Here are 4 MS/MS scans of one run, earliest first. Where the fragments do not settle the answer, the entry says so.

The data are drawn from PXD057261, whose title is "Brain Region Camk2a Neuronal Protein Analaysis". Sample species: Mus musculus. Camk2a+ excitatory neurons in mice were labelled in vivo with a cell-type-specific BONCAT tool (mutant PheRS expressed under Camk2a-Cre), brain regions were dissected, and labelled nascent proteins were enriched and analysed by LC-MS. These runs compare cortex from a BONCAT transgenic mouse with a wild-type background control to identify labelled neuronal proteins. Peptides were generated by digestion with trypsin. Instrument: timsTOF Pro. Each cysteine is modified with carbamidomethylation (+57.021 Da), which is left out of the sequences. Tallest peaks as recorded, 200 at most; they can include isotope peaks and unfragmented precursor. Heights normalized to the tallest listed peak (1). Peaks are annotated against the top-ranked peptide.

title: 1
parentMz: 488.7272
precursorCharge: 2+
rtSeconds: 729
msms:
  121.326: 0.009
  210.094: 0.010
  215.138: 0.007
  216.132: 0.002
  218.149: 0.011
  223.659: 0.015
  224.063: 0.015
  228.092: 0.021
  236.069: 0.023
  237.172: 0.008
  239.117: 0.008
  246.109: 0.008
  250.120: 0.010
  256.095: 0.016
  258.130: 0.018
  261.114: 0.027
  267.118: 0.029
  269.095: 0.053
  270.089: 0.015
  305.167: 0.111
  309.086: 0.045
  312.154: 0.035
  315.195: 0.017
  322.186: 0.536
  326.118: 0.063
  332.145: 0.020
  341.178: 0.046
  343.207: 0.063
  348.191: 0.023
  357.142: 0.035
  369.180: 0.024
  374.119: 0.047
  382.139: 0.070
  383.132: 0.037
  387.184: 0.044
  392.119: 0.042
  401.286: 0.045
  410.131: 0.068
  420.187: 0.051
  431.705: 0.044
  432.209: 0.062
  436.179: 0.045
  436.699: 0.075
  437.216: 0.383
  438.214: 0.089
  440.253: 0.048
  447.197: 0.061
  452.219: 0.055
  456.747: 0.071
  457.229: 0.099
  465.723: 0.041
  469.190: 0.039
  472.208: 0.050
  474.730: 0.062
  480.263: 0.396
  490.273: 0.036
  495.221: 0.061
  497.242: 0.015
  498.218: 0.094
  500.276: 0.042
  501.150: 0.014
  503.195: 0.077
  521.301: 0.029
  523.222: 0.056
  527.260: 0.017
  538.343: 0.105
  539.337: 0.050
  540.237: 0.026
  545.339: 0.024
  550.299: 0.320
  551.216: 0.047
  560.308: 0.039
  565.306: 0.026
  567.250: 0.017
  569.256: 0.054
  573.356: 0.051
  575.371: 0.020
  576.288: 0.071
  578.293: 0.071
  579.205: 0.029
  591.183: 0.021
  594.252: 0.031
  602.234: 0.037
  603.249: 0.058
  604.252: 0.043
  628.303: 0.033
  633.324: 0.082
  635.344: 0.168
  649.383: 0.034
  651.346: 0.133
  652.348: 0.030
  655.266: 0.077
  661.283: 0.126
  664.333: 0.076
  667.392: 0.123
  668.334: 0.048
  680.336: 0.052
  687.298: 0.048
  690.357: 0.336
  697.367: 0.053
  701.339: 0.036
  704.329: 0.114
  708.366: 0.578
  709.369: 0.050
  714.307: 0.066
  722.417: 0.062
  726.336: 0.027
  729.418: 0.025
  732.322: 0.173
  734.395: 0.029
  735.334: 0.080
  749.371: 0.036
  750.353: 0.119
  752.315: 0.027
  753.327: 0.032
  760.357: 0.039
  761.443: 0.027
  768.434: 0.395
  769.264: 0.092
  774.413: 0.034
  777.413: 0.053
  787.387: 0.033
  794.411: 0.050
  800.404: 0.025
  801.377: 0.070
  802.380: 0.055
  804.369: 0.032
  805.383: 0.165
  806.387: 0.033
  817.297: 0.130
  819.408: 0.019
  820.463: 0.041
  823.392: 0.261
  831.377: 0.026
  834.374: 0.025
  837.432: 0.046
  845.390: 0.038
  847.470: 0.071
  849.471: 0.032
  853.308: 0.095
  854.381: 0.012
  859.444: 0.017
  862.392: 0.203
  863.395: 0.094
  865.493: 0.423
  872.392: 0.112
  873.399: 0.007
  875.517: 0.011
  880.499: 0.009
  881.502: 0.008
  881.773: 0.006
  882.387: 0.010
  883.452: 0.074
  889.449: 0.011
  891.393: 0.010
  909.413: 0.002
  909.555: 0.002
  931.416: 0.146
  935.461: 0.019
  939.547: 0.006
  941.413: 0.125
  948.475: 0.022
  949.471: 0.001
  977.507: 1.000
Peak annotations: 322.186 = y2 +FR; 437.216 = y3 +D; 550.299 = y4 +I; 651.346 = y5 +T; 708.366 = y6 +G; 805.383 = y7 +D[Dehydrated]; 862.392 = y8 +G; 431.705 = y8 2+; 540.237 = b6; 655.266 = b7 +D; 420.187 = y3-NH3; 690.357 = y6-H2O; 309.086 = b4-NH3; 410.131 = b5-NH3; 387.184 = GTID internal; 652.348 = y5 13C; 709.369 = y6 13C; 806.387 = y7 13C; 863.395 = y8 13C
Best match: NGD[Dehydrated]GTIDFR
Match probability: 0.80

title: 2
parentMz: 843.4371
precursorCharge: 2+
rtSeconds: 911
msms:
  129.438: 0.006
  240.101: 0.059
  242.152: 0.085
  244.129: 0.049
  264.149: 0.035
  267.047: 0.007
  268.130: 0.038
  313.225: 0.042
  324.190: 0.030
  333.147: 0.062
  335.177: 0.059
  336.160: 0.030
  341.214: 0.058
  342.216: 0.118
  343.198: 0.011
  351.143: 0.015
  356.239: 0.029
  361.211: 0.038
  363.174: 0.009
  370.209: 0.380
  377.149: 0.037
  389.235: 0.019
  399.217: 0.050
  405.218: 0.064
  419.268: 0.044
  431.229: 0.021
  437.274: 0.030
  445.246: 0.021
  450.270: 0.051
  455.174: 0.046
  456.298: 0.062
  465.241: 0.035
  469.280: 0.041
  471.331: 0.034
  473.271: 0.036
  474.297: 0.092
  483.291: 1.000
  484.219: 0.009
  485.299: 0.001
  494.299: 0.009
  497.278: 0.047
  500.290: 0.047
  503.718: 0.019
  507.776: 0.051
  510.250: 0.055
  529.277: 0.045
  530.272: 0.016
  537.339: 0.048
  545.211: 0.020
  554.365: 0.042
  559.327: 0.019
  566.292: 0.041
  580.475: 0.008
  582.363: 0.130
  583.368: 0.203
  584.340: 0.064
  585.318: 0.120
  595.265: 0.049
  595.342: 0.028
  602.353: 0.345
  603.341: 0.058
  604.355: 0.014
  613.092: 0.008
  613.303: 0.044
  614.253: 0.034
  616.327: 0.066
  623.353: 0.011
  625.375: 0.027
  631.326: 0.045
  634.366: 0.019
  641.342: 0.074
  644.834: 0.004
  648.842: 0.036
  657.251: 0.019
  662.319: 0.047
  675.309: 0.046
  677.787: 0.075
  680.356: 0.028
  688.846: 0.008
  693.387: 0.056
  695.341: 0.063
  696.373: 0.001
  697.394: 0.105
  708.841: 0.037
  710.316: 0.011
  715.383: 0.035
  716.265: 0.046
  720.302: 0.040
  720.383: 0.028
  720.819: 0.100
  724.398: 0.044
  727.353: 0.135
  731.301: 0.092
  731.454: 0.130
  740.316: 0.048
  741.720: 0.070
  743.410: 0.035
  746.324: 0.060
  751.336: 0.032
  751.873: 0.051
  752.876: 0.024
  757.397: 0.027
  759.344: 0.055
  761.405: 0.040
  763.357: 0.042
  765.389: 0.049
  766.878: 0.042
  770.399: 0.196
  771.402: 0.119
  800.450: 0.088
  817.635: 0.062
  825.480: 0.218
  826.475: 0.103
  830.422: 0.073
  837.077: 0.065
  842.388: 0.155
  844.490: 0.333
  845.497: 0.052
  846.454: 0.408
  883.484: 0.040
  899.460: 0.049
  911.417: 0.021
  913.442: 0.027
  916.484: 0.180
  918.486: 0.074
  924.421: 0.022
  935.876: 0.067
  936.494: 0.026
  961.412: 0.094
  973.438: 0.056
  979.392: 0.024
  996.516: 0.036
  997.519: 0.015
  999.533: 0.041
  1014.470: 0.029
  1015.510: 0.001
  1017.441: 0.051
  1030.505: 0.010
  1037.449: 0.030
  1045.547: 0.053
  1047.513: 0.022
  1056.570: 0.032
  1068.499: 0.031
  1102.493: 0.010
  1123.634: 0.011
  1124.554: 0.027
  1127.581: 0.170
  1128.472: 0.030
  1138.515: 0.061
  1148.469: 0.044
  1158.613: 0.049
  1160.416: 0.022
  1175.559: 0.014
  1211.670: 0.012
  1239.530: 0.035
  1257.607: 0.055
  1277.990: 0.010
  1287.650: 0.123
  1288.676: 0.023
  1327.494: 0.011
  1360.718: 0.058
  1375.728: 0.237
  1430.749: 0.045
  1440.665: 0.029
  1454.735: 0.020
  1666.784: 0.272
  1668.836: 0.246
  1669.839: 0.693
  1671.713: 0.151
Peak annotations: 559.327 = y4; 916.484 = y7 +LDE; 1045.547 = y8 +E; 1158.613 = y9 +L; 1287.650 = y10 +E; 708.841 = y11 2+ +E; 765.389 = y12 2+ +L; 399.217 = b3 +K[Formyl]LE; 641.342 = b5 +EL; 770.399 = b6 +E; 883.484 = b7 +L; 899.460 = y7-NH3; 510.250 = b4-H2O; 771.402 = b6 13C
Best match: K[Formyl]LEELELDEQQRK
Match probability: 0.30

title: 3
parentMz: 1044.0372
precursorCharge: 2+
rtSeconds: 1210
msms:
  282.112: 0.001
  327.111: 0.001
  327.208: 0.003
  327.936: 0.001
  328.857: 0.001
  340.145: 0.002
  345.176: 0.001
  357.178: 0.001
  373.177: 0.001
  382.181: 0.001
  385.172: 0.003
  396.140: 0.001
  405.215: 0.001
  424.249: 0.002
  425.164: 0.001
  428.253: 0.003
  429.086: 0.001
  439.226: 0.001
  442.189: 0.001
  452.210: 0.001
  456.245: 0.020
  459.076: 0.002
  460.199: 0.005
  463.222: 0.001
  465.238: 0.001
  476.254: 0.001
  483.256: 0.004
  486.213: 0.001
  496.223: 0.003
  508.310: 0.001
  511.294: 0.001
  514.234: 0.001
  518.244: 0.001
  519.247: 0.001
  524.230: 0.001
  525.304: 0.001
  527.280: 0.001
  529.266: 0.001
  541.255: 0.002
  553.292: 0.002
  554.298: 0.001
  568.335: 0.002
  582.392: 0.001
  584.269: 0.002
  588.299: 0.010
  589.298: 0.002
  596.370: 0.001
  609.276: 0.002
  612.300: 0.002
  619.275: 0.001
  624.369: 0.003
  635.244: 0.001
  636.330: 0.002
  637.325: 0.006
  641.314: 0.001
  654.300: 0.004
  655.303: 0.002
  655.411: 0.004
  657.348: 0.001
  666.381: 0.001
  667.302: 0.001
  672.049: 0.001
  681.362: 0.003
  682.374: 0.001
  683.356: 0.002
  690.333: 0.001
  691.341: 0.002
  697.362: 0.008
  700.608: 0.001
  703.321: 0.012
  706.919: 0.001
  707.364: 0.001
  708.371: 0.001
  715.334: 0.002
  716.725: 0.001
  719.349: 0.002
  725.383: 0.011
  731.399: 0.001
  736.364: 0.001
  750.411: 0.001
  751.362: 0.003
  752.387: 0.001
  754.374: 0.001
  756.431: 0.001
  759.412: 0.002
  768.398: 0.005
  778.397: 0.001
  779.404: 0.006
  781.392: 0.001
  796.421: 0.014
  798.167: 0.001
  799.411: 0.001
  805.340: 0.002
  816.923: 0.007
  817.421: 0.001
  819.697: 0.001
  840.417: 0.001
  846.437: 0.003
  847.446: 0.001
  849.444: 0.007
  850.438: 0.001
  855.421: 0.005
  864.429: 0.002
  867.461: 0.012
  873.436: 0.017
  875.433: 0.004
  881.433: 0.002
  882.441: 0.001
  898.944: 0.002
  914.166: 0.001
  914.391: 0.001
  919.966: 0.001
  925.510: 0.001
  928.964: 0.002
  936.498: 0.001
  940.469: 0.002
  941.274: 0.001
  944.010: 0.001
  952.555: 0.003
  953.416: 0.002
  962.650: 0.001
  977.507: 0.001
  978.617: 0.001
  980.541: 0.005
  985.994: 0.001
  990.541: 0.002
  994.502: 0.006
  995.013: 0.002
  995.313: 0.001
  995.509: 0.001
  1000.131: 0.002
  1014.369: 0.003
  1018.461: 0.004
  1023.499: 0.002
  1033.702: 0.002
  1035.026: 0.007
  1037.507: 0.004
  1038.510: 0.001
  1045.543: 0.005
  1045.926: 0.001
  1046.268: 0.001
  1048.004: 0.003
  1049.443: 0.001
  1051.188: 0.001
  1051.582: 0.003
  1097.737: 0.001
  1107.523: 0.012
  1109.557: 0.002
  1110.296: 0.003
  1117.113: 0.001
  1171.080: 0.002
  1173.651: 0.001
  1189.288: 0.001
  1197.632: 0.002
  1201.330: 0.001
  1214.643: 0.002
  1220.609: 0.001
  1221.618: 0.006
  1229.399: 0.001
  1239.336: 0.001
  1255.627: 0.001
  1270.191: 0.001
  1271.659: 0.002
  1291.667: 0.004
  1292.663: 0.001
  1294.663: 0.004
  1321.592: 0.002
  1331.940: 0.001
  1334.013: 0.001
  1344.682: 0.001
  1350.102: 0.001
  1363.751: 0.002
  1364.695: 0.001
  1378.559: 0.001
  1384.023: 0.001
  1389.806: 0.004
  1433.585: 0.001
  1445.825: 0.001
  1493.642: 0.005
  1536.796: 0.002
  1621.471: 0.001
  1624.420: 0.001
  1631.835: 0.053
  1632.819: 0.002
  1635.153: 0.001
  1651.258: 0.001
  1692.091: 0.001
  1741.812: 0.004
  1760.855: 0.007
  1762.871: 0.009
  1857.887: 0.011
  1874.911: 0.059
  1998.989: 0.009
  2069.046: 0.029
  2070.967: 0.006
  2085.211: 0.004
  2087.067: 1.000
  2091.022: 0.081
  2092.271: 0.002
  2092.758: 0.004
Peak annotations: 373.177 = y3 +ED[Dehydrated]K; 460.199 = y4 +S; 588.299 = y5 +K; 703.321 = y6 +D; 873.436 = y8 +GL; 1107.523 = y10 +AY; 1220.609 = y11 +L; 1291.667 = y12 +A; 1631.835 = y16; 1760.855 = y17 +E; 1874.911 = y18 +N; 994.502 = y19 2+ +I; 327.208 = b3 +VIN; 456.245 = b4 +E; 553.292 = b5 +P; 725.383 = b7 +TA; 796.421 = b8 +A; 867.461 = b9 +A; 980.541 = b10 +L; 1051.582 = b11 +A; 1214.643 = b12 +Y; 1271.659 = b13 +G; 442.189 = y4-H2O; 855.421 = y8-H2O; 1344.682 = y13-H2O; 708.371 = y14-H2O 2+; 1857.887 = y18-NH3; 928.964 = y18-H2O 2+; 985.994 = y19-NH3 2+; 439.226 = b4-NH3; 636.330 = b6-H2O; 637.325 = b6-NH3; 707.364 = b7-H2O; 778.397 = b8-H2O; 779.404 = b8-NH3; 849.444 = b9-H2O; 1197.632 = b12-NH3; 428.253 = a4; 525.304 = a5; 1035.026 = parent-H2O 2+; 2087.067 = parent; 554.298 = b5 13C; 589.298 = y5 13C; 1292.663 = y12 13C
Best match: VINEPTAAALAYGLDKSED[Dehydrated]K
Match probability: 0.15
Other possibilities: VINEPTAAALAYGLDKS[Dehydrated]EDK [0.10]; VINEPTAAALAYGLDKSE[Dehydrated]DK [0.05]

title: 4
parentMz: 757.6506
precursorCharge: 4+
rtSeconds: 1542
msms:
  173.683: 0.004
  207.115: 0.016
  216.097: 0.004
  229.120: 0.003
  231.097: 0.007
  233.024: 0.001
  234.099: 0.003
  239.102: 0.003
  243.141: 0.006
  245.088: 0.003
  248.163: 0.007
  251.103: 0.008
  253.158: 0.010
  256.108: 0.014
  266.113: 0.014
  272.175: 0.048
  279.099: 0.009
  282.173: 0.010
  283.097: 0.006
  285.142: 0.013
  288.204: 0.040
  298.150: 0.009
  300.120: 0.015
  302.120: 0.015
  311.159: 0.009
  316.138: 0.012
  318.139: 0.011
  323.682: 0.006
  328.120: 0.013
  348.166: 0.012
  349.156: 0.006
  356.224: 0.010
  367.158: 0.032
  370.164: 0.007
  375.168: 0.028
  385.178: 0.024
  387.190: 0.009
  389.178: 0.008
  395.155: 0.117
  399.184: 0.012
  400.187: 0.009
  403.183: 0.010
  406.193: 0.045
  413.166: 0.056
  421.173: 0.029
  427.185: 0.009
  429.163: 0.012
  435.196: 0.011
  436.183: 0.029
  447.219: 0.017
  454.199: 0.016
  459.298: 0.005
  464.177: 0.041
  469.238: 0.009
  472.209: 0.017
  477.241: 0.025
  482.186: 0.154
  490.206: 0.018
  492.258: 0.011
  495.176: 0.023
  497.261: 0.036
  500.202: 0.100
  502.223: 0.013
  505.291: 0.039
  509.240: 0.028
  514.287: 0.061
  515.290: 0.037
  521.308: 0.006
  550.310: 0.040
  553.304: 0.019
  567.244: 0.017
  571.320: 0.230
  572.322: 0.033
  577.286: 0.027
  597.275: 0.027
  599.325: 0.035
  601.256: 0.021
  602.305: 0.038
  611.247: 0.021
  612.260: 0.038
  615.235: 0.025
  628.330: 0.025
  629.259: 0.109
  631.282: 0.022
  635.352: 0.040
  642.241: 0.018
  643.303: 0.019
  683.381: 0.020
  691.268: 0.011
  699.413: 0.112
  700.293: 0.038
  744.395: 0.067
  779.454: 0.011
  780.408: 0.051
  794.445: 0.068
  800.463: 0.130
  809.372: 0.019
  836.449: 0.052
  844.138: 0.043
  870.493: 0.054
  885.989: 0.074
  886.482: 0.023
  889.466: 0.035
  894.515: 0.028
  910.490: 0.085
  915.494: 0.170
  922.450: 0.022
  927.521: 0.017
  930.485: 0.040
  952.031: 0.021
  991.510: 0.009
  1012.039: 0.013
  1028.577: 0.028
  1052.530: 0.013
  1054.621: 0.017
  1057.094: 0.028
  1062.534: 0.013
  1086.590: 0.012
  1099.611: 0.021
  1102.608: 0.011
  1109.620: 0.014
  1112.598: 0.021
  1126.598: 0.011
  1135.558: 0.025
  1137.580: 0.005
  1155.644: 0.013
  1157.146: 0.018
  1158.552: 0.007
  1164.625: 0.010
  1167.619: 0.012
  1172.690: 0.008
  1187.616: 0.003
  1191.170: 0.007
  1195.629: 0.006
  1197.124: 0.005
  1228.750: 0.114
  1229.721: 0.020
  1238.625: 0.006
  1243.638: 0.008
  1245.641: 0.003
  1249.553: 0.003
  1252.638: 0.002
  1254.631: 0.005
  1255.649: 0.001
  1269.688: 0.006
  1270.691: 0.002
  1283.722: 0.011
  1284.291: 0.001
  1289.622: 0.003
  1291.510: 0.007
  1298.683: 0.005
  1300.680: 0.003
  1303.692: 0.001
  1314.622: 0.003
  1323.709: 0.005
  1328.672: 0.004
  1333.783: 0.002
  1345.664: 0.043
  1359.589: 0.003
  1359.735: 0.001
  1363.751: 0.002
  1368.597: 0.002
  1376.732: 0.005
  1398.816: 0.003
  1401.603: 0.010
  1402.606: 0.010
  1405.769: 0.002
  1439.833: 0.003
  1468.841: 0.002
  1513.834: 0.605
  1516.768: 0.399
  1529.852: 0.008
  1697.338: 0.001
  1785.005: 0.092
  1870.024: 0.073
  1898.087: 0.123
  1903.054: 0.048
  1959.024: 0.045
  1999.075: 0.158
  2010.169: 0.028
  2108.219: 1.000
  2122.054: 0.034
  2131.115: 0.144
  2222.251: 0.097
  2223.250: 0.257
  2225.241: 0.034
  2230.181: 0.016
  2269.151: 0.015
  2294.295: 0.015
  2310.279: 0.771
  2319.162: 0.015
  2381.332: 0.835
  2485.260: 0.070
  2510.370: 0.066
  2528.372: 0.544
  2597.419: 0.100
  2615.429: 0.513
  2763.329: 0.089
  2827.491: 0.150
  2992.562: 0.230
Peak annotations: 288.204 = y2 +IR; 571.320 = y5 +GPE; 699.413 = y6 +K; 800.463 = y7 +T; 915.494 = y8 +D; 1028.577 = y9 +L; 1099.611 = y10 +A; 550.310 = y10 2+; 635.352 = y12 2+ +AV; 1785.005 = y16; 1898.087 = y17 +L; 2108.219 = y19 +PI; 1054.621 = y19 2+; 2223.250 = y20 +D; 2310.279 = y21 +S; 1155.644 = y21 2+; 2381.332 = y22 +A; 1191.170 = y22 2+; 794.445 = y22 3+; 2528.372 = y23 +F; 2615.429 = y24 +S; 2827.491 = y26 +T[Dehydrated]E; 413.166 = b4; 500.202 = b5 +S; 553.304 = y5-H2O; 2510.370 = y23-H2O; 2597.419 = y24-H2O; 1363.751 = y25-H2O 2+; 266.113 = b3-H2O; 395.155 = b4-H2O; 482.186 = b5-H2O; 629.259 = b6-H2O; 700.293 = b7-H2O; 991.510 = b19-H2O 2+; 229.120 = LD internal; 300.120 = T[Dehydrated]ES internal; 421.173 = FASD internal; 572.322 = y5 13C
Best match: EAT[Dehydrated]ESFASDPILYRPVAVALDTKGPEIR
Match probability: 0.50
Other possibilities: E[Dehydrated]ATESFASDPILYRPVAVALDTKGPEIR [0.20]; EATE[Dehydrated]SFASDPILYRPVAVALDTKGPEIR [0.20]